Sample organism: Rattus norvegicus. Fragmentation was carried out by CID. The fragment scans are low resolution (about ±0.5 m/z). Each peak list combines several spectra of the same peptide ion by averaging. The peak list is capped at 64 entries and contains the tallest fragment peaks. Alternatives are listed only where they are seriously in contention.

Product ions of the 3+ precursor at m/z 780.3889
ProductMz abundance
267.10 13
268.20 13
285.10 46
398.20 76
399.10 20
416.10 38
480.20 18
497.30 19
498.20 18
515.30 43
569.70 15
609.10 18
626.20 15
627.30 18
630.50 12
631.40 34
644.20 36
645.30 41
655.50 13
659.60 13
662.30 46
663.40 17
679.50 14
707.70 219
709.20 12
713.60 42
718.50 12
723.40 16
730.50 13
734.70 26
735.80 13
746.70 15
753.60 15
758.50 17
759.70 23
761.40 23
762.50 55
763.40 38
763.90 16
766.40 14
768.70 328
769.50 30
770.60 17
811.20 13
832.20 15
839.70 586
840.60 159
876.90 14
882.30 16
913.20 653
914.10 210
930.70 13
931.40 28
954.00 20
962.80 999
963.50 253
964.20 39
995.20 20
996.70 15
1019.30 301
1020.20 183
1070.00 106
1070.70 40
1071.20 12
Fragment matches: y13 2+ at 734.70 | y15 2+ +PL at 839.70 | y16 2+ +F at 913.20 | y17 2+ +V at 962.80 | y18 2+ +I at 1019.30 | y19 2+ +T at 1070.00 | y19 3+ at 713.60 | b4 at 416.10 | b5 +V at 515.30 | b6 +F at 662.30 | b3-H2O at 285.10 | b4-H2O at 398.20 | b6-H2O at 644.20 | b6-NH3 at 645.30 | y19-H2O 3+ or y19-NH3 3+ at 707.70 | b6 isotope at 663.40
Candidates, best first:
#1 NSTIVFPLPIDM[+15.9949]LQGIM[+15.9949]GSHH (fairly high, 90%)
Molecular formula: C103H163N27O31S2; Intensity explained: 63%; Backbone bonds with an ion: 6 of 20; Residues whose order the peaks leave open: N1-S2, P7-L8, P9-H21